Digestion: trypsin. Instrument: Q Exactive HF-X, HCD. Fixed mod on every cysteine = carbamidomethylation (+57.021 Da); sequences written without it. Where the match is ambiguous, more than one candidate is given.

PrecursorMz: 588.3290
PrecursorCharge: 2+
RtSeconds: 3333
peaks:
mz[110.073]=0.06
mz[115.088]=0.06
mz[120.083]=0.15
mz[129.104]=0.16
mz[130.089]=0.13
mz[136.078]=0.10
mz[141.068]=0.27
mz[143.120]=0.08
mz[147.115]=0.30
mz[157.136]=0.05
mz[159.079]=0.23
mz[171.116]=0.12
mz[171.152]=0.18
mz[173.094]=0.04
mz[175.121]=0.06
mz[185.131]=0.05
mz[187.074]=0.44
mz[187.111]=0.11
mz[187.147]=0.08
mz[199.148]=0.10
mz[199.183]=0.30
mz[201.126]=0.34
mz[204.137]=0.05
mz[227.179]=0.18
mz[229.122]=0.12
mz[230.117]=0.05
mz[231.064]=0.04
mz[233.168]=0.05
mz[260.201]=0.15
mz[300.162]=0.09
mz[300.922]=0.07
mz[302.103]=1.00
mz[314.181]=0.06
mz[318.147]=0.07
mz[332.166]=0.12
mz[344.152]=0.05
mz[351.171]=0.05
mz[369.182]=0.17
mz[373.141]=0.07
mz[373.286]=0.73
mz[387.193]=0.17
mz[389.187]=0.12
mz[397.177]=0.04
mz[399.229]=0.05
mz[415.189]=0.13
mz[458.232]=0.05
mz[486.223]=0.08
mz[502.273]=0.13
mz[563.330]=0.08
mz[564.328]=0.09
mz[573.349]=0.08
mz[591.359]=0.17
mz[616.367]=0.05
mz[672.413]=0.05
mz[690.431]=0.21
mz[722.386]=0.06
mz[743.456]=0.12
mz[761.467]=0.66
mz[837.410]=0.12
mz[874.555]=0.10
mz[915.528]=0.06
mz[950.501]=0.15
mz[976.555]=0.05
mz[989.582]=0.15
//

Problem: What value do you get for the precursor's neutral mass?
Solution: 1174.643 Da, which is the difference m/z − 1.00728 multiplied by 2.

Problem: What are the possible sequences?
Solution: ADDIAVW[Dioxidation]LLK [0.90]

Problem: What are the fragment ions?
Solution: 147.115: y1; 260.201: y2; 373.286: y3; 591.359: y4; 690.431: y5; 761.467: y6; 874.555: y7; 989.582: y8; 187.074: b2; 302.103: b3; 415.189: b4; 486.223: b5; 129.104: y1-H2O; 130.089: y1-NH3; 573.349: y4-H2O; 397.177: b4-H2O; 159.079: a2; 387.193: a4; 458.232: a5; 143.120: int AV-CO; 157.136: int IA-CO; 171.116: int AV; 185.131: int IA; 199.183: int LL-CO; 201.126: int DI-CO; 227.179: int LL; 229.122: int DI; 231.064: int DD; 300.162: int DIA; 318.147: int VW[Dioxidation]; 332.166: int W[Dioxidation]L; 344.152: int DDI; 389.187: int AVW[Dioxidation]; 399.229: int DIAV; 502.273: int IAVW[Dioxidation]

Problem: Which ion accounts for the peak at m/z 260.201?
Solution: What appears at m/z 260.201 is y2, namely the last 2 residues (LK), charge 1+.

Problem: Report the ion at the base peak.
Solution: The signal at m/z 302.103 is annotated b3: the first 3 residues (ADD), charge 1+.